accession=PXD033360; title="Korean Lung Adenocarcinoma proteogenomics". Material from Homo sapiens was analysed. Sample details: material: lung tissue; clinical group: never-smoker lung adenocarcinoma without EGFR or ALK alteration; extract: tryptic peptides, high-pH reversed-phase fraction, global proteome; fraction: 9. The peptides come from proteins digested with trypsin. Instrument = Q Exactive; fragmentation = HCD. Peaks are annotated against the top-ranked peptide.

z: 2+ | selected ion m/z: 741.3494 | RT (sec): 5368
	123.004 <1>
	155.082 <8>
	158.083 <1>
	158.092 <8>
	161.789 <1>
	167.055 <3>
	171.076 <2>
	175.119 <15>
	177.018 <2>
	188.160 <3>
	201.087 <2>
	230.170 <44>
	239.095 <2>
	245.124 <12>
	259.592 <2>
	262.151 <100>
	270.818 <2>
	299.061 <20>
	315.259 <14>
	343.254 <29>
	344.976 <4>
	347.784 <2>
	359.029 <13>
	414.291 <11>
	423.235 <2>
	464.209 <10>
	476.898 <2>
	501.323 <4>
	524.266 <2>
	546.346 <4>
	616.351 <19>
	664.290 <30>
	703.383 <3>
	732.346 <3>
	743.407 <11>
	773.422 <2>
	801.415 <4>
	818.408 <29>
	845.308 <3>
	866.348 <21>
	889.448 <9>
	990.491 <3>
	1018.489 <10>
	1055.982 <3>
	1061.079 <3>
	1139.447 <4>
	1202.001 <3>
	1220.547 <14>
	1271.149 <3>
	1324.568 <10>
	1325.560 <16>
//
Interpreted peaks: y1 175.12, y2 262.15, y4 464.21, y6 664.29, y8 866.35, y11 1139.45, b1 343.25, b2 414.29, b3 501.32, b4 616.35, b5 703.38, b6 818.41, b7 889.45, b8 1018.49, b10 1220.55, y1-NH3 158.09, y2-NH3 245.12, a1 315.26, a8 990.49, precursor-H2O++ 732.35, AE internal 201.09, intact tag 230.17
Ranking:
#1 (tmt)-LASDSDAESDSR (99%)
Chemical formula: C55[13C]4H97N16[15N]O27
Calculated monoisotopic mass: 1480.6844 Da
Bonds covered: 10 of 11
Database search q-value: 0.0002
Source protein: MAP kinase-activating death domain protein (MADD, Q8WXG6)